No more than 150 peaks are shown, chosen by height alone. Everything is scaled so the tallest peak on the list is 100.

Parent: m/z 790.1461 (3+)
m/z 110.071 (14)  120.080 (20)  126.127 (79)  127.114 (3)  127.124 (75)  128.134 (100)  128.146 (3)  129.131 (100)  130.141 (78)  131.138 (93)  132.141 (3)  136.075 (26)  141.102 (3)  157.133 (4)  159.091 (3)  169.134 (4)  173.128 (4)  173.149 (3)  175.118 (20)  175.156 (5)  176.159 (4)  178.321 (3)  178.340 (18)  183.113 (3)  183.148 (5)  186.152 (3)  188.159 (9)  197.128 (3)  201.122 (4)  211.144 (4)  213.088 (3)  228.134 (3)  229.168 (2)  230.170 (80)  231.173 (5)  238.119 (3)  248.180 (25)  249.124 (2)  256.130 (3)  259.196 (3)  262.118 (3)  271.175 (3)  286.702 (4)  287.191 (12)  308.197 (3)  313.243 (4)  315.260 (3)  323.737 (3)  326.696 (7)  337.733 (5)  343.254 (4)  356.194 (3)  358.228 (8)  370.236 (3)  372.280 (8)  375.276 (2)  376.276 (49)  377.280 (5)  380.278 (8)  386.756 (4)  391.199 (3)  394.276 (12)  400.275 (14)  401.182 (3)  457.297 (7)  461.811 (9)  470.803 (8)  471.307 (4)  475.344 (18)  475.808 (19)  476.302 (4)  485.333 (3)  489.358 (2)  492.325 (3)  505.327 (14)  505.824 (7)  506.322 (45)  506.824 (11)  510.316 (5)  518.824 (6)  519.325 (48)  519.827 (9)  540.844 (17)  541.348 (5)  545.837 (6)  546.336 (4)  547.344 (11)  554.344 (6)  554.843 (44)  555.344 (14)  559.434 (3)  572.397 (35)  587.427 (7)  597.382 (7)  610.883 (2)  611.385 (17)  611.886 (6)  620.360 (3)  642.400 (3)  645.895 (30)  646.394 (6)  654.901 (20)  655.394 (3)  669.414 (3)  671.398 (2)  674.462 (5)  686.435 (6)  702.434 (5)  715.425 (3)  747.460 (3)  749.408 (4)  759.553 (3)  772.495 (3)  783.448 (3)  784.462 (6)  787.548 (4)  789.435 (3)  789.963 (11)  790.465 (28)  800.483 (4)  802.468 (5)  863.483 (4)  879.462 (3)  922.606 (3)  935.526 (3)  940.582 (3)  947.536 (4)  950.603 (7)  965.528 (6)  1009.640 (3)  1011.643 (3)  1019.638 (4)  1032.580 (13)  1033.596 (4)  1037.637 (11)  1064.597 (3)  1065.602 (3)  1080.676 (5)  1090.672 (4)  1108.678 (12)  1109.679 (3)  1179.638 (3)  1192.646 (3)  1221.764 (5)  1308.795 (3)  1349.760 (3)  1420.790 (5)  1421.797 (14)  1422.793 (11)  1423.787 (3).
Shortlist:
1. (+229.16)-K(+229.16)SLYSAISLFNNPVK(+229.16)	almost certain
PTMs: a TMT 6/10/11-plex tag on the N-terminus, a TMT 6/10/11-plex tag on K1 and a TMT 6/10/11-plex tag on K15
Elemental formula: C102[13C]12H185N22[15N]3O28
Calculated mass: 2367.4135 Da
Matched intensity: 66%
Backbone bonds with an ion: 13 of 14
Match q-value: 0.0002
Source protein: Asporin (ASPN, Q9BXN1)
Residues: 341-355
Order taken from the database: L9-F10
Annotated peaks: 120.08 imm(F), 126.13 tag reporter, 127.12 tag reporter, 128.13 tag reporter, 129.13 tag reporter, 130.14 tag reporter, 131.14 tag reporter, 132.14 tag reporter 13C, 136.08 imm(Y), 169.13 internal PV-CO, 173.13 internal SL-CO, 183.11 internal SL-H2O, 197.13 internal PV, 201.12 internal SL, 230.17 intact tag, 231.17 intact tag 13C, 262.12 internal FN, 286.70 y3++, 337.73 b2++, 376.28 y1, 377.28 y1 13C, 394.28 b3++, 475.34 y2, 475.81 b4++, 510.32 b5-H2O++, 519.33 b5++, 519.83 b5++ 13C, 545.84 b6-H2O++, 546.34 b6-H2O++ 13C, 554.84 b6++, 555.34 b6++ 13C, 559.43 a1, 572.40 y3, 587.43 b1, 611.39 b7++, 611.89 b7++ 13C, 645.90 b8-H2O++, 646.39 b8-H2O++ 13C, 654.90 b8++, 669.41 y4-NH3, 674.46 b2, 686.44 y4, 702.43 b9-H2O++, 759.55 a3, 784.46 parent-NH3+++, 787.55 b3, 800.48 y5, 950.60 b4, 1009.64 a5, 1019.64 b5-H2O, 1037.64 b5, 1080.68 a6, 1090.67 b6-H2O, 1108.68 b6, 1109.68 b6 13C, 1221.76 b7, 1308.80 b8

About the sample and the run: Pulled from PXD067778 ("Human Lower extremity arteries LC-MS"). Source species: Homo sapiens. The study screens proteins in lower extremity arteries from patients with type 2 diabetes and from non-diabetic controls to find therapeutic targets for diabetic vascular complications. Three diabetic and three control artery samples, obtained at amputation, were labelled with a 6-plex TMT and measured together in repeated injections. The sample: material: lower extremity artery. Protein cleavage by trypsin. Mass spectrometer TripleTOF 5600, fragmentation HCD.